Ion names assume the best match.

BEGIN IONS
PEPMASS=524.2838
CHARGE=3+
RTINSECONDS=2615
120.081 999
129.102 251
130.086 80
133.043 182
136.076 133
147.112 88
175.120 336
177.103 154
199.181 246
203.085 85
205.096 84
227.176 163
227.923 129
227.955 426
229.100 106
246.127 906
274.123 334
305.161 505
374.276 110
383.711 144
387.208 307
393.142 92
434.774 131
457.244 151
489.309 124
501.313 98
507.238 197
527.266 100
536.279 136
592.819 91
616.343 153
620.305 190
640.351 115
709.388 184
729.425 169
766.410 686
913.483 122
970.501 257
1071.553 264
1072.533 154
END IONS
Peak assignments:
120.081: immonium F
246.127: a2
766.410: y7
274.123: b2
387.208: b3
1071.553: y10
970.501: y9
129.102: y1-H2O
199.181: internal LL-CO
709.388: y6
133.043: a1
227.176: internal LL
177.103: internal GF-CO
457.244: y8++
383.711: y7++
536.279: y10++
136.076: immonium Y
489.309: y4
913.483: y8
640.351: b6-H2O
374.276: y3
527.266: y10-H2O++
393.142: internal GGYD
592.819: y11++
147.112: y1
205.096: internal GF
130.086: y1-NH3
Interpretation: C(+57.02)LLLTGFGGYDKVK (99%)
Modifications: carbamidomethylation on C1
Chemical formula: C72H115N17O20S
Monoisotopic mass: 1569.8225 Da
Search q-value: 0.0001
Protein match: Synaptic vesicle membrane protein VAT-1 homolog (Vat1, A0AAX6RFJ1)
Protein positions: 46-59
Species: Heterocephalus glaber
Measured neutral mass: 1569.830 Da
Order not fixed by the main ion series: C1-L2, G9-Y10, K12-V13

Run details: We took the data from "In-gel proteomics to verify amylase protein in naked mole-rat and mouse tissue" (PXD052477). Organisms in this study: Mus musculus and Heterocephalus glaber. Recorded for this sample: extract: in-gel tryptic digest. Protease: trypsin. Acquisition: HCD on Orbitrap Exploris 480.